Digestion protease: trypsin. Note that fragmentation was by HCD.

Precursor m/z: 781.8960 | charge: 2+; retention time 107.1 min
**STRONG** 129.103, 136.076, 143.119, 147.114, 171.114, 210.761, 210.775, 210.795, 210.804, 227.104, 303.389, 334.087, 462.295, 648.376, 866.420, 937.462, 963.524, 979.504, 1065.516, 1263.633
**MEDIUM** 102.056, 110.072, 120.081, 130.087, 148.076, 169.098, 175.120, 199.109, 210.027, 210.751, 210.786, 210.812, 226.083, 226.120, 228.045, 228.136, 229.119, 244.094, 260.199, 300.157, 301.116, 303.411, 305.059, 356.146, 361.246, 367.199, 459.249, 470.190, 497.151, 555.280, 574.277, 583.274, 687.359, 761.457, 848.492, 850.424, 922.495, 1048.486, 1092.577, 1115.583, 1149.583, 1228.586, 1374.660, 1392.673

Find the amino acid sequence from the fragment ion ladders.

In neutral form, the 2+ precursor at m/z 781.8960 has a mass of 1561.777 Da.

Start at 19.018 (water plus a proton) and follow the y series from the C-terminus:
y1 147.114: +128.096 = K
y2 260.199: +113.085 = L/I
y3 361.246: +101.047 = T
y4 462.295: +101.049 = T
y5 648.376: +186.081 = W
y6 761.457: +113.081 = L/I
y7 848.492: +87.035 = S
y8 963.524: +115.032 = a gap consistent with D
y10 1149.583: +186.059 = a gap that may be A + D, or E + G (this step gives no order)
y11 1263.633: +114.050 = N
y12 1392.673: +129.040 = E
Mass difference, last y ion to MH+: 170.11 = a gap that may be A + V, or G + L/I (this step gives no order)

b ladder, starting at 1.007 for a proton, read from the N-terminus:
b2 171.114: +170.107 = a gap that may be A + V, or G + L/I (this step gives no order)
b3 300.157: +129.043 = E

Sequence with mass gaps: [170.107]EN[186.059][115.032]SLWTTLK. I and L are not distinguished.

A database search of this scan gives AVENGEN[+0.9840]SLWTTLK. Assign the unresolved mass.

170.107: AV, 170.106 by calculation
186.059: GE, 186.064 by calculation
115.032: N[+0.9840], 115.027 by calculation
Peptide mass: 1561.762 Da (calculated).

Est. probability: 99%
Annotated peaks:
147.11	y1
260.20	y2
361.25	y3
462.30	y4
648.38	y5
761.46	y6
848.49	y7
963.52	y8
1149.58	y10
1263.63	y11
1392.67	y12
171.11	b2
300.16	b3
129.10	y1-H2O
130.09	y1-NH3
1374.66	y12-H2O
143.12	a2
301.12	int(ENG)
102.06	immonium E